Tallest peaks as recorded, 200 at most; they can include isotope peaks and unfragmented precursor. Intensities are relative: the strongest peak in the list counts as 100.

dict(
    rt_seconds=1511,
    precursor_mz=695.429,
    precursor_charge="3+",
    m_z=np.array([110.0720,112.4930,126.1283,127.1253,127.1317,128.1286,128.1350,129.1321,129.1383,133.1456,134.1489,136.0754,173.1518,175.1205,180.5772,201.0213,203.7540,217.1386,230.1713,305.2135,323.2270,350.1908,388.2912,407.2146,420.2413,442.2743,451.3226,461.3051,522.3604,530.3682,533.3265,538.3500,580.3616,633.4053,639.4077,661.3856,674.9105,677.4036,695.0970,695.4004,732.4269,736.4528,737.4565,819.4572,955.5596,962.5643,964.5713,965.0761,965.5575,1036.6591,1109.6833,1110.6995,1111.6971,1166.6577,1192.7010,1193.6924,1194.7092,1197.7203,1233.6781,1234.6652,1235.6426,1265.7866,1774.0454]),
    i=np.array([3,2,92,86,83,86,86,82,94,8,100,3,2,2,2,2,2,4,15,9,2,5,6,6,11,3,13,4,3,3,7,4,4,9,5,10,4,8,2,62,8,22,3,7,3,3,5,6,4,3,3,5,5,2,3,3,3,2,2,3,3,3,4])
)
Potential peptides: {"(tmtpro)-DLQASPK(tmtpro)PTSK(tmtpro)": 0.99}
PTMs: a TMTpro tag on the N-terminus, a TMTpro tag on K7 and a TMTpro tag on K11
Molecular formula: C74[13C]21H161N17[15N]6O27
Share of listed intensity explained: 80%
Protein: Signal-induced proliferation-associated 1-like protein 1 (Sipa1l1, Q8C0T5)
Protein positions: 1503-1513
Taxon: Mus musculus
Measured neutral mass: 2083.265 Da
Residues whose order the peaks leave open: P6-K7
Annotated peaks: y1 451.32, y2 538.35, y3 639.41, y4 736.45, y6 1265.79, y6^2+ 633.41, b1 420.24, b2 533.33, b3 661.39, b4 732.43, b5 819.46, b7^2+ 674.91, whole tag 305.21, reporter 126.13, reporter 127.13, reporter 127.13, reporter 128.13, reporter 128.14, reporter 129.13, reporter 129.14, reporter 133.15, reporter 134.15, y4 M+1 737.46

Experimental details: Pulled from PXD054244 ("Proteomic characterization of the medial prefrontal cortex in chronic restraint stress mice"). The sample derives from Mus musculus. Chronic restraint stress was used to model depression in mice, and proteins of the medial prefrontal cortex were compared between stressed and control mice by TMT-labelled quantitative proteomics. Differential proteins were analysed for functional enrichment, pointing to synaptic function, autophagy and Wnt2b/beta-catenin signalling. Sample details: material: medial prefrontal cortex. Proteolysis: trypsin. Instrument | Orbitrap Fusion Lumos.